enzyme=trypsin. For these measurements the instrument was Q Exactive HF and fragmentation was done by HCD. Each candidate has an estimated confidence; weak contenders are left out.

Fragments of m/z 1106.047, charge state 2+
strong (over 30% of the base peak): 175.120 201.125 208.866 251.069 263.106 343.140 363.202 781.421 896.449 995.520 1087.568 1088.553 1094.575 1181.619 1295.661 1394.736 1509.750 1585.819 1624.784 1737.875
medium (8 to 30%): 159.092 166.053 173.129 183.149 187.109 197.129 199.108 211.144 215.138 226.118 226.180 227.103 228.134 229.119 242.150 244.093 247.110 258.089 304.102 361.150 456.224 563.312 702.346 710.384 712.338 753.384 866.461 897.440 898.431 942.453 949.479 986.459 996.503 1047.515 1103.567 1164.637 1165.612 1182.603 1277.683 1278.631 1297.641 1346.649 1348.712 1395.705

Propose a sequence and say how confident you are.
WSSILDDVNSVVDAFTVSTR
Posterior probability: 99%
Lower-ranked matches: none in contention

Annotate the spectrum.
175.120 (y1) | 363.202 (y3) | 563.312 (y5) | 710.384 (y6) | 781.421 (y7) | 896.449 (y8) | 995.520 (y9) | 1094.575 (y10) | 1181.619 (y11) | 1295.661 (y12) | 1394.736 (y13) | 1509.750 (y14) | 1624.784 (y15) | 1737.875 (y16) | 361.150 (b3) | 702.346 (b6) | 1278.631 (y12-17) | 343.140 (b3-18) | 456.224 (b4-18) | 898.431 (b8-18) | 1297.641 (b12-18) | 173.129 (int(SI-28)) | 187.109 (int(SV)) | 201.125 (int(SI)) | 229.119 (int(LD)) | 159.092 (immonium W)

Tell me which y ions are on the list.
y1, y3, y5, y6, y7, y8, y9, y10, y11, y12, y13, y14, y15 and y16.

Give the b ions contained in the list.
b3 and b6.

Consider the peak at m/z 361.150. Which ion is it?
m/z 361.150, ion b3, the first 3 residues (WSS), charge 1+.